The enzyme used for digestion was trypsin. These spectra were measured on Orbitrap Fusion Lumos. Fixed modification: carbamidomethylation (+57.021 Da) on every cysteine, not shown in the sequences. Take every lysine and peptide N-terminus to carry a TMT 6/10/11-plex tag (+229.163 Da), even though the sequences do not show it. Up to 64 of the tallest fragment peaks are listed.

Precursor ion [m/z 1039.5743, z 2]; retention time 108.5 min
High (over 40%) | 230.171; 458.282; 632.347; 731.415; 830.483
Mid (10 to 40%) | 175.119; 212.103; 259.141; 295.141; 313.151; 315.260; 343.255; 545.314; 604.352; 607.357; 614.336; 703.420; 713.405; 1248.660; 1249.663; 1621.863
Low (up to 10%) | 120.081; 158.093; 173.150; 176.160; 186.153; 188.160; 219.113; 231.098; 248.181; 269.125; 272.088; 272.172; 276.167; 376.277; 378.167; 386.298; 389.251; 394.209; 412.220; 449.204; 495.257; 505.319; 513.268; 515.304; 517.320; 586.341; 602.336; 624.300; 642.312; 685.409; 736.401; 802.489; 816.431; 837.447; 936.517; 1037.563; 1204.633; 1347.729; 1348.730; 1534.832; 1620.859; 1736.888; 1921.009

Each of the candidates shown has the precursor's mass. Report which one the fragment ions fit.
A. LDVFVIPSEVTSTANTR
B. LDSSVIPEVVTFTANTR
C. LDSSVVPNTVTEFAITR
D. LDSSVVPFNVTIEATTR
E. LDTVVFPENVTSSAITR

C fits best. The number of matched b and y ions is 5 for A, 9 for B, 17 for C, 11 for D and 6 for E.

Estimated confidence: 0.99
Peak labels: 175.119 [y1], 276.167 [y2], 389.251 [y3], 607.357 [y5], 736.401 [y6], 837.447 [y7], 936.517 [y8], 1037.563 [y9], 1248.660 [y11], 1347.729 [y12], 1620.859 [y15], 343.255 [b1], 458.282 [b2], 545.314 [b3], 632.347 [b4], 731.415 [b5], 830.483 [b6], 158.093 [y1-NH3], 259.141 [y2-NH3], 614.336 [b4-H2O], 713.405 [b5-H2O], 315.260 [a1], 517.320 [a3], 604.352 [a4], 703.420 [a5], 802.489 [a6], 212.103 [int PN], 219.113 [int FA], 231.098 [int TE], 295.141 [int PNT-H2O], 313.151 [int PNT], 378.167 [int TEF], 412.220 [int VPNT], 449.204 [int TEFA], 513.268 [int PNTVT], 642.312 [int PNTVTE], 120.081 [Imm-F], 230.171 [cleaved tag], 1249.663 [y11 M+1], 1348.730 [y12 M+1], 1621.863 [y15 M+1]